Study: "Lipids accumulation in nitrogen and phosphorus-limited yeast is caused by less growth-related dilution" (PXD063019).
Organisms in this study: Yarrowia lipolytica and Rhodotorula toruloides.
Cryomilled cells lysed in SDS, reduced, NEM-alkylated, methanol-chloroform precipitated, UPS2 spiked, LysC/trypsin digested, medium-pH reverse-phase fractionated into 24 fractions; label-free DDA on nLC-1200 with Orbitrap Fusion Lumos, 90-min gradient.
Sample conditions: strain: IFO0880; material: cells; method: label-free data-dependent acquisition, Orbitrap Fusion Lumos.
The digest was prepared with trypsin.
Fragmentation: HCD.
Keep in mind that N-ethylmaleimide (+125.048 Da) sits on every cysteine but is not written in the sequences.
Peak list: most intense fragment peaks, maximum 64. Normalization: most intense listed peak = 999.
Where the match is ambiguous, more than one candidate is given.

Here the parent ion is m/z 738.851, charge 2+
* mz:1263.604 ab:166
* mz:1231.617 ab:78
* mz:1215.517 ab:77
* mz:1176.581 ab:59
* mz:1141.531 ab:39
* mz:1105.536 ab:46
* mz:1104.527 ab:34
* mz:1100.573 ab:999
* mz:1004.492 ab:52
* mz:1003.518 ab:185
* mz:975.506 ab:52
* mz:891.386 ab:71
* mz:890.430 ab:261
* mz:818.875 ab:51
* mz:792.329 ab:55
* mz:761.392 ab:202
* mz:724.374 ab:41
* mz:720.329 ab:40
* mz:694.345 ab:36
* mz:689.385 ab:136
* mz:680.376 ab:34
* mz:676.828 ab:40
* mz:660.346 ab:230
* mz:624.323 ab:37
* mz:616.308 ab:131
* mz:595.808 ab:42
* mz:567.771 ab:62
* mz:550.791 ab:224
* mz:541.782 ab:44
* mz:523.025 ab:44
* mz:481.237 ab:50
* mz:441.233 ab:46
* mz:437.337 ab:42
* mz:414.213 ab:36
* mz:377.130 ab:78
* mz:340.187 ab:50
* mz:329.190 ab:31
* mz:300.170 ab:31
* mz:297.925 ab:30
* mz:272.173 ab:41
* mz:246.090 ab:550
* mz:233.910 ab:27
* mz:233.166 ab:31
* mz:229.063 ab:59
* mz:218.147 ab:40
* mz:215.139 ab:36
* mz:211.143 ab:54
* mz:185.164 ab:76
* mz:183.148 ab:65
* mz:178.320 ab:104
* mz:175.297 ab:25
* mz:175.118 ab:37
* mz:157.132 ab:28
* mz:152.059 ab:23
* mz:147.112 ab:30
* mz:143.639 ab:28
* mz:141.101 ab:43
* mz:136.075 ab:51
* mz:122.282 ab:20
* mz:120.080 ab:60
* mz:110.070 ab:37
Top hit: MNMPLETPYAGPR
Estimated confidence: 0.99
Other contenders: n/a
Chemical formula: C64H101N17O19S2
Theoretical neutral mass: 1475.6901 Da
Share of listed intensity explained: 63%
Bond coverage: 9 of 12
Measured neutral mass: 1475.687 Da
Stretches of unproven order: M1-N2, P8-A10
Fragment matches:
| m/z | ion |
|---|---|
| 136.075 | Imm-Y |
| 175.118 | y(1) |
| 183.148 | int. PL-CO |
| 211.143 | int. PL |
| 229.063 | b(2)-NH3 |
| 246.090 | b(2) |
| 272.173 | y(2) |
| 329.190 | y(3) |
| 340.187 | int. PLE |
| 377.130 | b(3) |
| 441.233 | int. PLET |
| 541.782 | y(10)-H2O^2 |
| 550.791 | y(10)^2 |
| 616.308 | y(11)^2 |
| 660.346 | y(6) |
| 761.392 | y(7) |
| 890.430 | y(8) |
| 1003.518 | y(9) |
| 1100.573 | y(10) |
| 1231.617 | y(11) |